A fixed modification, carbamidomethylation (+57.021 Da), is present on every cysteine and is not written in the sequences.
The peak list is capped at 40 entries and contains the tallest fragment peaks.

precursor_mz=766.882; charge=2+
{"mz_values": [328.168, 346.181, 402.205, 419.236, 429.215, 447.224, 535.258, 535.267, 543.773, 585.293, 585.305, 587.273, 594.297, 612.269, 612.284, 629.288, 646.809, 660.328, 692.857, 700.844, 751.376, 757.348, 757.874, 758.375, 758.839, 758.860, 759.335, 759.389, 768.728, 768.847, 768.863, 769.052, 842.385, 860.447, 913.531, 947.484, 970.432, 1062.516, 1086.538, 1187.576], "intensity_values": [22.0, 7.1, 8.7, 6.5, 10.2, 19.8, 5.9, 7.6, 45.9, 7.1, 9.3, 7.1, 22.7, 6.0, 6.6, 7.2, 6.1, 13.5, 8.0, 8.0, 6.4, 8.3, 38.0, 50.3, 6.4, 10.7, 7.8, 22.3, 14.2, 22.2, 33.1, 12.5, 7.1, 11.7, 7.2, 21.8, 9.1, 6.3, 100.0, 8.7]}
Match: MTLTPETVENLER
Estimated confidence: 0.90
Modified residues: none | Monoisotopic mass: 1531.7552 Da | Share of listed intensity explained: 62%
Peak identities:
328.168,b3-H2O
346.181,b3
429.215,b4-H2O
447.224,b4
535.258,y9-NH3²⁺
543.773,y9²⁺
585.293,y10-H2O²⁺
594.297,y10²⁺
660.328,y5
692.857,y12-NH3²⁺
757.874,parent-H2O²⁺
758.375,parent-NH3²⁺
759.389,y6
860.447,y7
1086.538,y9
1187.576,y10

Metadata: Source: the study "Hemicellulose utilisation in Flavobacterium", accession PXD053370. Organism(s): Flavobacterium sp. F52. Experimental condition: strain: DSM2064 (UW101); material: whole cells; medium: minimal A medium with glucose. The protease used was trypsin. Instrument | Orbitrap Fusion.